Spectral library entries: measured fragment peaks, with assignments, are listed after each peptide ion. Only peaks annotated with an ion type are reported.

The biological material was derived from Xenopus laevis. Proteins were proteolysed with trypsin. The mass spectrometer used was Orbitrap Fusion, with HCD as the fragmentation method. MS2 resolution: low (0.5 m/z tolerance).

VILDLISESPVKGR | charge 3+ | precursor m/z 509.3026
175.07	10	y1
185.16	97	a2
213.16	45	b2
278.80	12	y5^2
322.20	17	y6^2
342.23	47	y3-H2O
430.17	31	y8^2
486.98	30	y9^2
543.33	20	y10^2
556.29	29	y5
557.30	11	y5 isotope
600.96	32	y11^2
643.27	43	y6
657.35	47	y12^2
714.04	6	y13^2
772.34	21	y7
773.41	6	y7 isotope
841.39	5	y8-H2O
859.31	100	y8
860.28	66	y8 isotope
955.43	3	y9-NH3
972.53	22	y9
1085.56	6	y10
1086.73	2	y10 isotope
1200.57	8	y11
1201.73	2	y11 isotope
Conf.: 0.99